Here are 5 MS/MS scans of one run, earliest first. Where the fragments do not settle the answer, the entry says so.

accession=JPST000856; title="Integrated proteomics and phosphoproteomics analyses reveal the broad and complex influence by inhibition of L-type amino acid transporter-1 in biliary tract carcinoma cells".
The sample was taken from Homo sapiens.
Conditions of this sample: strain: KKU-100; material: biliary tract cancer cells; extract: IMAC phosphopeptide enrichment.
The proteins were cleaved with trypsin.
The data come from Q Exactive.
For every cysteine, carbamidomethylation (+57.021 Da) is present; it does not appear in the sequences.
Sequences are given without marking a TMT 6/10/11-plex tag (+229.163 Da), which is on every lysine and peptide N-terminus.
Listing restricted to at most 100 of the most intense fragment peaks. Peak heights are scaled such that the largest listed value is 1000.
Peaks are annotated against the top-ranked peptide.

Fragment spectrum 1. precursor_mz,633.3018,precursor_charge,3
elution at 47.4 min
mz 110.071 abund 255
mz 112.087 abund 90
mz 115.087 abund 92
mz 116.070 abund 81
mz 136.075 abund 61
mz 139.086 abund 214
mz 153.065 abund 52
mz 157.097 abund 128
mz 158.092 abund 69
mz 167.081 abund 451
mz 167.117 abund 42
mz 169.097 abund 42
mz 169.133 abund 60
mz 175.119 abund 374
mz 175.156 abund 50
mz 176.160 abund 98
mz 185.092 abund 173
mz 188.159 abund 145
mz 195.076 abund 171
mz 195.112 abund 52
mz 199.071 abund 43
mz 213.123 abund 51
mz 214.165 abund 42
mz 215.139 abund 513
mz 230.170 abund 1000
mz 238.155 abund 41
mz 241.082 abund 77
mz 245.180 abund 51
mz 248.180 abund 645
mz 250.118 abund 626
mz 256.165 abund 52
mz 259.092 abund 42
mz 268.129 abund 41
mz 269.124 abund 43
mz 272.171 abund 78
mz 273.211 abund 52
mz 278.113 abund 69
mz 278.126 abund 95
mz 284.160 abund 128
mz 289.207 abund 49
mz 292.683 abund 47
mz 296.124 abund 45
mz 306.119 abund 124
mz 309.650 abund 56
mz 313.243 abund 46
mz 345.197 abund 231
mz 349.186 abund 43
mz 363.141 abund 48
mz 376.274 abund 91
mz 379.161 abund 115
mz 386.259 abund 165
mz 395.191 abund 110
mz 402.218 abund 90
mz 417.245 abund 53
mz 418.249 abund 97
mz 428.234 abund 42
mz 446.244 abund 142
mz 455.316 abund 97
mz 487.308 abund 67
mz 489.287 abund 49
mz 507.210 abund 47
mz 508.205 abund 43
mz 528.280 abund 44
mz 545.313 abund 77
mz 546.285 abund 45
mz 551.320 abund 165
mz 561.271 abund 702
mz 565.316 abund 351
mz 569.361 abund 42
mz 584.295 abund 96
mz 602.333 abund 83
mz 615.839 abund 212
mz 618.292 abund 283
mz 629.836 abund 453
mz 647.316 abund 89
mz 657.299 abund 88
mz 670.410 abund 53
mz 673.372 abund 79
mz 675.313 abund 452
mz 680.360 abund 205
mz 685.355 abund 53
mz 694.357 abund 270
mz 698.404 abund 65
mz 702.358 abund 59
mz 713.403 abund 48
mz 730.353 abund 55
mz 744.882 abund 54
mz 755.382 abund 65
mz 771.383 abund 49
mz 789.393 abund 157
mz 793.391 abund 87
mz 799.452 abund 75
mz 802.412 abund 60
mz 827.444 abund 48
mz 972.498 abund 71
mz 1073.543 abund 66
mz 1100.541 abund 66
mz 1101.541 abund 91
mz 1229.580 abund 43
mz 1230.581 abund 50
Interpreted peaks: 215.139 (y2); 345.197 (b1); 446.244 (b2); 561.271 (b3); 618.292 (b4); 675.313 (b5); 565.316 (b7^2); 629.836 (b8^2); 694.357 (b9^2); 284.160 (y3-98); 428.234 (b2-18); 657.299 (b5-18); 685.355 (b9-18^2); 793.391 (b11-98^2); 418.249 (a2); 647.316 (a5); 569.361 (internal GGPK); 713.403 (internal PKEE); 230.170 (cleaved tag)
Candidate sequences: {"DTDGGPKEEES(+79.97)PV": "99%"}
Precursor error: +4.0 ppm
Taxon: Homo sapiens
Order not shown by the fragments: P6-K7, E10-S11, P12-V13

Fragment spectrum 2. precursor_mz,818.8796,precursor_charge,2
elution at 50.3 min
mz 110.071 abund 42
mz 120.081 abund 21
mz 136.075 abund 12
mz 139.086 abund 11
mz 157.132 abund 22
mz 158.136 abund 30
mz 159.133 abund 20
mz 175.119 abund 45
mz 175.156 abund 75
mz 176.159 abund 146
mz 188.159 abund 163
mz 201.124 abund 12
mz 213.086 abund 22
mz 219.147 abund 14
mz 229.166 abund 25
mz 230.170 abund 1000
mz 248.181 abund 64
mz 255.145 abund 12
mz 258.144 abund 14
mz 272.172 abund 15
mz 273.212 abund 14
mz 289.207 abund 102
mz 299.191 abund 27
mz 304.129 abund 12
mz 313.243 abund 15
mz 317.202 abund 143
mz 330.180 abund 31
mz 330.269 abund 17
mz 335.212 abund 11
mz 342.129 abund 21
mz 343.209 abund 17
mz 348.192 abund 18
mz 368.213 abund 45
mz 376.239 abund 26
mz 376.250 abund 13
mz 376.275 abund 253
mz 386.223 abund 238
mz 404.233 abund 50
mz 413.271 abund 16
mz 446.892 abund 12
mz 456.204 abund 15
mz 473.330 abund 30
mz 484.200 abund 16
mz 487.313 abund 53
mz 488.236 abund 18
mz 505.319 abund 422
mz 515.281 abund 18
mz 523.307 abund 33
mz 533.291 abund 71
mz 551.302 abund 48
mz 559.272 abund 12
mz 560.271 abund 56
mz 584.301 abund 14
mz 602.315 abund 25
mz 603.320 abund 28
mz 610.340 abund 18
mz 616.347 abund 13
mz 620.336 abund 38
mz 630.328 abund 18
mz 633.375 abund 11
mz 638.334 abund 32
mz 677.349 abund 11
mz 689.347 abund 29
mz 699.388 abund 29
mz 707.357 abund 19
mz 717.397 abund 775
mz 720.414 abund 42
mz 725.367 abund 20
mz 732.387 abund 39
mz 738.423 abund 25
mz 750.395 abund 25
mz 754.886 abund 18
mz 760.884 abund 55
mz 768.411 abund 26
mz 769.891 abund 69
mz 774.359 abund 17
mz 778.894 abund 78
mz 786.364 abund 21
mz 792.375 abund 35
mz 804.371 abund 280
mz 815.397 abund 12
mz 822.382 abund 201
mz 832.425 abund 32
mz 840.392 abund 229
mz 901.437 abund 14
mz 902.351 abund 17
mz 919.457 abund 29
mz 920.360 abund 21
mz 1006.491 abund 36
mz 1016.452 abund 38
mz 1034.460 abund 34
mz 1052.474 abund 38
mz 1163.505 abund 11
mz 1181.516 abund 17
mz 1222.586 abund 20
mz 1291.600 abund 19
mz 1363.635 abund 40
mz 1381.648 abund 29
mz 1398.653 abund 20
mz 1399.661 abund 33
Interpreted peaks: 376.275 (y1); 505.319 (y2); 717.397 (y4); 832.425 (y5); 317.202 (b1); 404.233 (b2); 551.302 (b3); 638.334 (b4); 920.360 (b6); 603.320 (y3-17); 699.388 (y4-18); 815.397 (y5-17); 901.437 (y6-98); 1222.586 (y9-98); 386.223 (b2-18); 533.291 (b3-18); 707.357 (b5-98); 822.382 (b6-98); 902.351 (b6-18); 1034.460 (b8-98); 1163.505 (b9-98); 289.207 (a1); 376.239 (a2); 523.307 (a3); 610.340 (a4); 769.891 (precursor-98^2); 213.086 (internal DP); 342.129 (internal PDE); 120.081 (immonium F); 230.170 (cleaved tag)
Candidate sequences: {"SSFSS(+79.97)DPDEK": "55%", "SSFS(+79.97)SDPDEK": "40%", "SS(+79.97)FSSDPDEK": "5%"}
The fragments leave the site open.
Taxon: Homo sapiens

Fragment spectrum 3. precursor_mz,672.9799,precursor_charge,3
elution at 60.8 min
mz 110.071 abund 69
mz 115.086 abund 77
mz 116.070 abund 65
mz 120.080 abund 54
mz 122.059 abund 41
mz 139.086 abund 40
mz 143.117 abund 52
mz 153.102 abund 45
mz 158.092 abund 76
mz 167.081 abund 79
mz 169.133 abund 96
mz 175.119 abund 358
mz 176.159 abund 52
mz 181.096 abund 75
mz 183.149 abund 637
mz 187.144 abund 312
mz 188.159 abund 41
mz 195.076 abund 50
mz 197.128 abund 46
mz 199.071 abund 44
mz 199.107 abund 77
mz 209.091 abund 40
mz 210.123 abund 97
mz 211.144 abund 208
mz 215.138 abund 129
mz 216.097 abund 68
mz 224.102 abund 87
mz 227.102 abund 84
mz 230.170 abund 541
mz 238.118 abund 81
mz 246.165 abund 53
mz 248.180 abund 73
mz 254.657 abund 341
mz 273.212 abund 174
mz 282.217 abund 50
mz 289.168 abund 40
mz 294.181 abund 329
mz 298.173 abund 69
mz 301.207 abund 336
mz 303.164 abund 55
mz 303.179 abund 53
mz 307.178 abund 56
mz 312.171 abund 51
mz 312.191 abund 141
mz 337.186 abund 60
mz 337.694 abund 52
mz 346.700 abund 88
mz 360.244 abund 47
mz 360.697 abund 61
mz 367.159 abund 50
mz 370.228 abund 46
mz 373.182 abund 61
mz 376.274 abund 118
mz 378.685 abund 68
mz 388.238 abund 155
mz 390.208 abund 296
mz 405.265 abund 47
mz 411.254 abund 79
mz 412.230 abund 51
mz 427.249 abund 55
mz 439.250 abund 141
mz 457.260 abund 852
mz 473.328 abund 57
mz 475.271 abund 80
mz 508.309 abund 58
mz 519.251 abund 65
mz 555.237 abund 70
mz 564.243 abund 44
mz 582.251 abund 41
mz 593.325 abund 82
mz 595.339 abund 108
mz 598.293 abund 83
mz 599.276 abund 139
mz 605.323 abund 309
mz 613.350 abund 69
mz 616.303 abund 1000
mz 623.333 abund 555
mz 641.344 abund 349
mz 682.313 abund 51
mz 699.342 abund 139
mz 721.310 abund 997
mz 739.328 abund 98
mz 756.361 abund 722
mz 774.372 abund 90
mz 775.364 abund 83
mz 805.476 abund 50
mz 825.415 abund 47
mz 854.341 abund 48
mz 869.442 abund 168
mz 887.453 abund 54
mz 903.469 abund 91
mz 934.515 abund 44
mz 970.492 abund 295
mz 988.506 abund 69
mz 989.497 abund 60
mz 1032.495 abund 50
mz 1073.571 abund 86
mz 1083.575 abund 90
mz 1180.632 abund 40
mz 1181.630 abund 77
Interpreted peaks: 175.119 (y1); 303.179 (y2); 390.208 (y3); 519.251 (y4); 616.303 (y5); 854.341 (y7); 301.207 (b1); 388.238 (b2); 555.237 (b3); 739.328 (b5); 158.092 (y1-17); 373.182 (y3-17); 598.293 (y5-18); 599.276 (y5-17); 699.342 (y6-98); 756.361 (y7-98); 378.685 (y7-98^2); 869.442 (y8-98); 970.492 (y9-98); 1083.575 (y10-98); 1180.632 (y11-98); 370.228 (b2-18); 457.260 (b3-98); 641.344 (b5-98); 721.310 (b5-18); 1032.495 (b8-18); 273.212 (a1); 360.244 (a2); 183.149 (internal PL-28); 187.144 (internal LT-28); 197.128 (internal LT-18); 199.107 (internal PE-28); 209.091 (internal PE-18); 211.144 (internal PL); 215.138 (internal LT); 216.097 (internal SQ); 227.102 (internal PE); 294.181 (internal PLT-18); 298.173 (internal SPL); 312.191 (internal PLT); 230.170 (cleaved tag)
Candidate sequences: {"ASS(+79.97)PSPLTIGT(+79.97)PESQR": "90%", "ASSPS(+79.97)PLTIGT(+79.97)PESQR": "10%"}
The fragments leave the site open.
Precursor error: +0.5 ppm
Taxon: Homo sapiens
Order not shown by the fragments: P4-S5, P6-I9, G10-T11

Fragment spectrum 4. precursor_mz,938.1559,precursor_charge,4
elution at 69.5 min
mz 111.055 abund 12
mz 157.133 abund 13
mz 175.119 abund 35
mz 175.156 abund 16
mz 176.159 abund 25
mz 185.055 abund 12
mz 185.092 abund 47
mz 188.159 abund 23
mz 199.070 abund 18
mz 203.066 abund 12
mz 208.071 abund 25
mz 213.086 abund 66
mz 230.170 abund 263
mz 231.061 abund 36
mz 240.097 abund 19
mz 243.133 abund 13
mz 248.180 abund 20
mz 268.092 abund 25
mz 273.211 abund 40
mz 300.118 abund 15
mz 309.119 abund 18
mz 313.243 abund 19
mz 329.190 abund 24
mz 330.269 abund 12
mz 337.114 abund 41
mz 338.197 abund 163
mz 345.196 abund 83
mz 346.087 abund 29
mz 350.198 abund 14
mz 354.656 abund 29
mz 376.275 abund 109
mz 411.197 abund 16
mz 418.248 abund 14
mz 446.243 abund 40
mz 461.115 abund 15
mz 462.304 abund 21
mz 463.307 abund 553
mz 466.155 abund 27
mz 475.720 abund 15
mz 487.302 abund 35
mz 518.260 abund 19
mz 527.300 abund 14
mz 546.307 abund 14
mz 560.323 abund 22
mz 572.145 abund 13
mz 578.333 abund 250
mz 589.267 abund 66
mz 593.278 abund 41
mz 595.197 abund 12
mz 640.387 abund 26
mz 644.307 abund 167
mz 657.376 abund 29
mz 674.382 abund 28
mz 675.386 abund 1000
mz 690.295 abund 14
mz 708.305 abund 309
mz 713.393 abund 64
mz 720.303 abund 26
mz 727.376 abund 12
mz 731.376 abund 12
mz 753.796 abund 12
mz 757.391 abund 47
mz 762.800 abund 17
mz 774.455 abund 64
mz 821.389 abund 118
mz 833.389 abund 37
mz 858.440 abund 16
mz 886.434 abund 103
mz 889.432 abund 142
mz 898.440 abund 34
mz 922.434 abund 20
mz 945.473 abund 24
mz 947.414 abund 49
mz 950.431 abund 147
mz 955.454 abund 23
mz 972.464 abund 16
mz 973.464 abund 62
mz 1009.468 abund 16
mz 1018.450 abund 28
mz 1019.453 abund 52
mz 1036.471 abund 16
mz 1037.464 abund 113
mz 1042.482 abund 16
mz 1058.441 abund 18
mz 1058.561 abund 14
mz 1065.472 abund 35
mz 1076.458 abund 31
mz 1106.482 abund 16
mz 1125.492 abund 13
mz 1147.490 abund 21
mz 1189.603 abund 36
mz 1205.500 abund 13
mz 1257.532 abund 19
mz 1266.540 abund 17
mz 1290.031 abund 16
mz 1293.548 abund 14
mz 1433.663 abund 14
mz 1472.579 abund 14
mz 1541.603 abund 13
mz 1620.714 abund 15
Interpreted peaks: 376.275 (y1); 463.307 (y2); 578.333 (y3); 675.386 (y4); 338.197 (y4^2); 774.455 (y5); 345.196 (b1); 446.243 (b2); 593.278 (b3); 708.305 (b4); 821.389 (b5); 950.431 (b6); 1037.464 (b7); 560.323 (y3-18); 657.376 (y4-18); 329.190 (y4-18^2); 644.307 (b4-64); 690.295 (b4-18); 757.391 (b5-64); 886.434 (b6-64); 973.464 (b7-64); 1019.453 (b7-18); 1106.482 (b8-18); 418.248 (a2); 922.434 (a6); 1009.468 (a7); 185.055 (internal DS-18); 185.092 (internal PD-28); 203.066 (internal DS); 213.086 (internal PD); 231.061 (internal DD); 243.133 (internal LE); 300.118 (internal PDS); 346.087 (internal DDD); 461.115 (internal DDDD); 731.376 (internal EKED); 230.170 (cleaved tag)
Candidate sequences: {"DTM(+15.99)DLESSS(+79.97)S(+79.97)EEEKEDDDDALVPDSK": "35%", "DTM(+15.99)DLESS(+79.97)S(+79.97)SEEEKEDDDDALVPDSK": "35%", "DTM(+15.99)DLESS(+79.97)SS(+79.97)EEEKEDDDDALVPDSK": "25%"}
The fragments leave the site open.
Taxon: Homo sapiens

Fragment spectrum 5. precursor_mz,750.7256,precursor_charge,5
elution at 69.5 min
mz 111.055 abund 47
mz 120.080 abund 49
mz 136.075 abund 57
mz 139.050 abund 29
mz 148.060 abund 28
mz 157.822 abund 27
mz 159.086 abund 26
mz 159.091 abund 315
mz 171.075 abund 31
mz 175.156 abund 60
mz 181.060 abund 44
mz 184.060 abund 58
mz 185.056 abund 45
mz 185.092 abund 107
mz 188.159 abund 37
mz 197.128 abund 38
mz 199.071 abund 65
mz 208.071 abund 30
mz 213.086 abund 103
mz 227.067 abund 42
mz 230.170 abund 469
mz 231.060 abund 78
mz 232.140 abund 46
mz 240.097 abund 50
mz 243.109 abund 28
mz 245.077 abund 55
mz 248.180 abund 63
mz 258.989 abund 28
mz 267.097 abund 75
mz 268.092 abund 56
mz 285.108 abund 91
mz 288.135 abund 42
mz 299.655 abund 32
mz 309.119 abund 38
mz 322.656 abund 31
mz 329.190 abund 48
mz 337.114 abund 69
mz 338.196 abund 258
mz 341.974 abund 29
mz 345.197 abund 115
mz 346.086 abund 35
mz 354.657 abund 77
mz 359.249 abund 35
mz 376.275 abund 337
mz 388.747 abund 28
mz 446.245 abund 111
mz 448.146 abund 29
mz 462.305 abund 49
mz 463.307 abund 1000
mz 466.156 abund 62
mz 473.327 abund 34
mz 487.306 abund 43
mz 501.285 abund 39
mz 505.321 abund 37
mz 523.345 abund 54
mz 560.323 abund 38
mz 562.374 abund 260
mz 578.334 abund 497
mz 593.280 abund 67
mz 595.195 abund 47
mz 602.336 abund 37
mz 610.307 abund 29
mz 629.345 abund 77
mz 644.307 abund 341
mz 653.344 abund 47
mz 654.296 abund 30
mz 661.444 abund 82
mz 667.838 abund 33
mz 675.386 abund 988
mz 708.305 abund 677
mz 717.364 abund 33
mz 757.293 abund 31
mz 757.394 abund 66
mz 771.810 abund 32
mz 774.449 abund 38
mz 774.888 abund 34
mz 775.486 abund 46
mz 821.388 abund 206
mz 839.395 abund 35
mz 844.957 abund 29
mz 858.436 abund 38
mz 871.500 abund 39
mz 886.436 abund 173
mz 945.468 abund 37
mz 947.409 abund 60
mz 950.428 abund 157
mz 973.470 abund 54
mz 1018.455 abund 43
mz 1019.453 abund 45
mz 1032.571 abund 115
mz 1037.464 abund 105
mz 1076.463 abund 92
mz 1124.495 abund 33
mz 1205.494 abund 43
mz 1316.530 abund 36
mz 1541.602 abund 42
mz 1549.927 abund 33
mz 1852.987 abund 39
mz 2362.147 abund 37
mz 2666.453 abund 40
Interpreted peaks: 376.275 (y1); 463.307 (y2); 578.334 (y3); 675.386 (y4); 338.196 (y4^2); 774.449 (y5); 345.197 (b1); 446.245 (b2); 593.280 (b3); 708.305 (b4); 821.388 (b5); 950.428 (b6); 1037.464 (b7); 1124.495 (b8); 359.249 (y1-17); 560.323 (y3-18); 329.190 (y4-18^2); 644.307 (b4-64); 757.394 (b5-64); 886.436 (b6-64); 973.470 (b7-64); 1019.453 (b7-18); 185.092 (internal PD-28); 197.128 (internal VP); 213.086 (internal PD); 227.067 (internal ED-18); 231.060 (internal DD); 245.077 (internal ED); 346.086 (internal DDD); 487.306 (internal EK); 602.336 (internal KED); 717.364 (internal KEDD); 230.170 (cleaved tag)
Candidate sequences: {"DTM(+15.99)DLESSS(+79.97)S(+79.97)EEEKEDDDDALVPDSK": "90%", "DTM(+15.99)DLESS(+79.97)S(+79.97)SEEEKEDDDDALVPDSK": "5%"}
The fragments leave the site open.
Precursor error: -0.4 ppm
Taxon: Homo sapiens
Order not shown by the fragments: S9-L21